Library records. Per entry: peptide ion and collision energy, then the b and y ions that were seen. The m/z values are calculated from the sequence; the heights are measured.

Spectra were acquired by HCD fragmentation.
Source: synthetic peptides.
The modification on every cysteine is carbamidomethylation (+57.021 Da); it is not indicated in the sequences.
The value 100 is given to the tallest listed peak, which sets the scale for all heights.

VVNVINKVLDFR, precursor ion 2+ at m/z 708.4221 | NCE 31
175.119  11 <y1>
199.144  29 <b2>
313.187  100 <b3>
322.187  71 <y2>
389.235  1 <y6^2>
412.255  48 <b4>
437.214  14 <y3>
446.256  4 <y7^2>
502.798  12 <y8^2>
525.340  10 <b5>
550.298  26 <y4>
552.332  13 <y9^2>
609.354  69 <y10^2>
639.382  2 <b6>
649.367  38 <y5>
658.888  29 <y11^2>
767.477  4 <b7>
777.462  25 <y6>
866.546  9 <b8>
891.505  87 <y7>
979.630  3 <b9>
1004.589  87 <y8>
1094.657  14 <b10>
1103.657  17 <y9>
1217.700  41 <y10>
1316.769  1 <y11>

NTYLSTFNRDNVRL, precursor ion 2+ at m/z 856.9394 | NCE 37
216.098  100 <b2>
288.203  8 <y2>
379.161  56 <b3>
387.271  13 <y3>
492.245  8 <b4>
501.314  64 <y4>
611.320  14 <y10^2>
616.341  11 <y5>
749.394  14 <y12^2>
791.392  37 <b13^2>
799.918  9 <y13^2>
1097.537  6 <b9>
1212.564  35 <b10>
1326.607  9 <b11>

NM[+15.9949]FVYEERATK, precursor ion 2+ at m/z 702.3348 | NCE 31
147.113  7 <y1>
248.160  5 <y2>
262.086  84 <b2>
319.198  3 <y3>
409.154  47 <b3>
448.727  2 <y7^2>
475.299  10 <y4>
498.261  3 <y8^2>
508.222  13 <b4>
571.796  15 <y9^2>
604.341  19 <y5>
645.313  10 <y10^2>
733.384  24 <y6>
896.447  100 <y7>
995.516  53 <y8>
1085.472  1 <b8>
1142.584  72 <y9>
1156.509  2 <b9>
1257.557  2 <b10>

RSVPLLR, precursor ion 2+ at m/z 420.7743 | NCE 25
175.119  100 <y1>
220.634  4 <b4^2>
244.140  2 <b2>
288.203  2 <y2>
343.209  19 <b3>
498.340  30 <y4>
553.346  64 <b5>
597.408  14 <y5>
666.430  90 <b6>
684.440  50 <y6>

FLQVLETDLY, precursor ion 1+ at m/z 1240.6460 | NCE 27
261.160  12 <b2>
295.165  2 <y2>
389.218  100 <b3>
488.287  77 <b4>
601.371  46 <b5>
730.413  41 <b6>
753.367  8 <y6>
831.461  21 <b7>
852.435  3 <y7>
946.488  43 <b8>
980.494  3 <y8>
1059.572  18 <b9>

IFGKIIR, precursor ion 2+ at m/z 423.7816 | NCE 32
175.119  15 <y1>
261.160  4 <b2>
265.195  4 <y4^2>
288.203  7 <y2>
293.705  9 <y5^2>
367.240  39 <y6^2>
401.287  17 <y3>
446.276  3 <b4>
529.382  8 <y4>
559.360  2 <b5>
586.404  100 <y5>
733.472  55 <y6>